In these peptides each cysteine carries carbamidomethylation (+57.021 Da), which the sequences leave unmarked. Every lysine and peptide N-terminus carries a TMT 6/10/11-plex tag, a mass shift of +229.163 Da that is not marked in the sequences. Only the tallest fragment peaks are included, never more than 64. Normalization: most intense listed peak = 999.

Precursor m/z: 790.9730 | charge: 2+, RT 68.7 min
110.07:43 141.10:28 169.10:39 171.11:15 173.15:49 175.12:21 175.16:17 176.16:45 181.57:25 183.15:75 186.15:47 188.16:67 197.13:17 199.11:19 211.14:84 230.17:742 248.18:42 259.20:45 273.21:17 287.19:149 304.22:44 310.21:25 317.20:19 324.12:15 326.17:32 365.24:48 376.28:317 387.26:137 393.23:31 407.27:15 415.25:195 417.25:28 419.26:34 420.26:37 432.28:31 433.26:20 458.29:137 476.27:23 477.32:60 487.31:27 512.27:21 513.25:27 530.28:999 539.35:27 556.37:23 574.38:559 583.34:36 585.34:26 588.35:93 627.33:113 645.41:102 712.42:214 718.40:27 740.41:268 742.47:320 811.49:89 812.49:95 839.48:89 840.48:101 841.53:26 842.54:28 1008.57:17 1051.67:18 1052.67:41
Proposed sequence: GQDPLVPAPTK (99%)
Mods: only the fixed ones
Elemental formula: C66[13C]8H123N15[15N]2O20
Protein: Microtubule-associated protein 6 (Map6, Q7TSJ2)
Interpreted peaks: 141.10: internal PA-28; 169.10: internal PA; 171.11: internal PT-28; 183.15: internal PL-28; 197.13: internal VP; 199.11: internal PT; 211.14: internal PL; 230.17: whole tag; 259.20: a1; 287.19: b1; 310.21: internal PLV; 326.17: internal DPL; 376.28: y1; 387.26: a2; 407.27: internal PLVP; 415.25: b2; 477.32: y2; 512.27: b3-18; 513.25: b3-17; 530.28: b3; 556.37: y3-18; 574.38: y3; 627.33: b4; 645.41: y4; 712.42: a5; 740.41: b5; 742.47: y5; 811.49: a6; 839.48: b6; 841.53: y6; 1051.67: y8

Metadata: Organism: Mus musculus. Conditions of this sample: strain: C57BL/6J background; material: hippocampus; time: postnatal day 20; extract: total proteome (phospho-enrichment flow-through), high-pH reversed-phase fraction; tmt mix: 5 control and 5 Ndr1/2 double knockout hippocampi; fraction: high-pH fraction 4. Peptides were produced with trypsin as the protease. Recorded with HCD fragmentation (instrument: Orbitrap Eclipse).